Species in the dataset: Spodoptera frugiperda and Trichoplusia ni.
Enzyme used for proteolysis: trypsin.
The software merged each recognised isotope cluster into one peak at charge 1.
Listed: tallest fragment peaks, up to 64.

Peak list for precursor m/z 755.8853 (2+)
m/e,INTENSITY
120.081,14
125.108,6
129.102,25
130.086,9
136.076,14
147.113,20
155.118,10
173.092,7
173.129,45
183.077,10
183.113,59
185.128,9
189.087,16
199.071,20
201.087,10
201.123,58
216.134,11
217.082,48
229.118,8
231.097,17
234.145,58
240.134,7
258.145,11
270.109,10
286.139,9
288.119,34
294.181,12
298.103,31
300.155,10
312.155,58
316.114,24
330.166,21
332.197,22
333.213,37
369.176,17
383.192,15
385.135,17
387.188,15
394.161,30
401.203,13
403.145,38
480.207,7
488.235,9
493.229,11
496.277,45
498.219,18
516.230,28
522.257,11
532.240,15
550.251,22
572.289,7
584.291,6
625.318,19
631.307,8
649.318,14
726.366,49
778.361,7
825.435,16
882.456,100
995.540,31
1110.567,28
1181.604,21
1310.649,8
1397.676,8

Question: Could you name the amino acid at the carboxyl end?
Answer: Lysine (K).

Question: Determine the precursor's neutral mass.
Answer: The m/z less the proton mass (1.00728), all multiplied by 2, is 1509.756 Da.

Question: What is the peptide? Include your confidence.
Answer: LSEADIGVTEYVSK
Certainty: 99%

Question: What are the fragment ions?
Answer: 147.113 (y1) | 234.145 (y2) | 333.213 (y3) | 496.277 (y4) | 625.318 (y5) | 726.366 (y6) | 825.435 (y7) | 882.456 (y8) | 995.540 (y9) | 1110.567 (y10) | 1181.604 (y11) | 1310.649 (y12) | 1397.676 (y13) | 201.123 (b2) | 330.166 (b3) | 401.203 (b4) | 516.230 (b5) | 129.102 (y1-H2O) | 130.086 (y1-NH3) | 216.134 (y2-H2O) | 183.113 (b2-H2O) | 312.155 (b3-H2O) | 383.192 (b4-H2O) | 498.219 (b5-H2O) | 173.129 (a2) | 488.235 (a5) | 173.092 (int EA-CO) | 183.077 (int EA-H2O) | 189.087 (int SE-CO) | 199.071 (int SE-H2O) | 201.087 (int EA) | 217.082 (int SE) | 229.118 (int DI) | 231.097 (int TE) | 240.134 (int GVT-H2O) | 258.145 (int GVT) | 270.109 (int SEA-H2O) | 286.139 (int DIG) | 288.119 (int SEA) | 298.103 (int EAD-H2O) | 300.155 (int ADI) | 316.114 (int EAD) | 387.188 (int GVTE) | 394.161 (int TEY) | 403.145 (int SEAD) | 493.229 (int VTEY) | 136.076 (Y immonium)

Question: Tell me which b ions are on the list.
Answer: b2, b3, b4 and b5.

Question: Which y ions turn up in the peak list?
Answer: y1, y2, y3, y4, y5, y6, y7, y8, y9, y10, y11, y12 and y13.